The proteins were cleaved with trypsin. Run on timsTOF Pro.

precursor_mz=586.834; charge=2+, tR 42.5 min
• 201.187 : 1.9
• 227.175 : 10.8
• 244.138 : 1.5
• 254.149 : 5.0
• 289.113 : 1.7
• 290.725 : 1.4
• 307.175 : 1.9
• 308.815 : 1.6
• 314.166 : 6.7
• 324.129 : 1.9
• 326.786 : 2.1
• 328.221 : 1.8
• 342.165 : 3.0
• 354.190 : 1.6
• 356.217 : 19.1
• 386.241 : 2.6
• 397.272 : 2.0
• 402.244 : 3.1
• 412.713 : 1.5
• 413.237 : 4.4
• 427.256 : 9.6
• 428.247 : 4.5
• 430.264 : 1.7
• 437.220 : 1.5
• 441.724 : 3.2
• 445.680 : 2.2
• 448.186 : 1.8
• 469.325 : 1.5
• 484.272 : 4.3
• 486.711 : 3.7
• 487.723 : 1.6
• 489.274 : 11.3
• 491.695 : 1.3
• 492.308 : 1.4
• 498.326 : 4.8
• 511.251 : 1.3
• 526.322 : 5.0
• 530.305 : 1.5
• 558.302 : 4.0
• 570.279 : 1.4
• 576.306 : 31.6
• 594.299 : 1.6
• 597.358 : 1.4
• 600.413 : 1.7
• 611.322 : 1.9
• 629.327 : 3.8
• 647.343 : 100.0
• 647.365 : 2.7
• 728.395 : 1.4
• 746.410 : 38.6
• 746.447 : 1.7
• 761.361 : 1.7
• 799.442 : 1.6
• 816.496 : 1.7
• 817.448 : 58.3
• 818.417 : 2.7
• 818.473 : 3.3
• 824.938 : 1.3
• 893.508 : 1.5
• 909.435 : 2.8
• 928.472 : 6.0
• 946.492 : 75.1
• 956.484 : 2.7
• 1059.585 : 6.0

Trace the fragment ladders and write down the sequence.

The precursor m/z of 586.834 at charge 2+ translates to a neutral mass of 1171.653 Da.

Reading from the C-terminal end, the y series starts at water plus a proton (19.018):
y(n) 402.244: +383.226 = a stretch of undetermined residues
y(n) 489.274: +87.030 = S
y(n) 576.306: +87.032 = S
y(n) 647.343: +71.037 = A
y(n) 746.410: +99.067 = V
y(n) 817.448: +71.038 = A
y(n) 946.492: +129.044 = E
y(n) 1059.585: +113.093 = L/I
From the final y ion to the whole peptide (MH+): 113.08 = L/I

b series, reading in from the N-terminus, initial value a proton (1.007):
b2 227.175: +226.168 = a mass that would fit L/I + L/I
b3 356.217: +129.042 = E
b4 427.256: +71.039 = A
b5 526.322: +99.066 = V
b6 597.358: +71.036 = A

The steps fix LLEAVASS{383.226}, where a mass stands for residues that they leave open. Each L may be isoleucine.

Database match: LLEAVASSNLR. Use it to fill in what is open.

383.226 Da is NLR, whose residues add up to 383.228.
Its calculated mass is 1171.656 Da, and the precursor gives 1171.653.

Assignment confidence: 0.99
Fragment ions:
  227.18 b2
  289.11 internal SSN
  328.22 a3
  356.22 b3
  402.24 y3
  413.24 internal LEAV
  427.26 b4
  489.27 y4
  498.33 a5
  526.32 b5
  558.30 y5-H2O
  576.31 y5
  597.36 b6
  629.33 y6-H2O
  647.34 y6
  728.40 y7-H2O
  746.41 y7
  799.44 y8-H2O
  817.45 y8
  928.47 y9-H2O
  946.49 y9
  1059.59 y10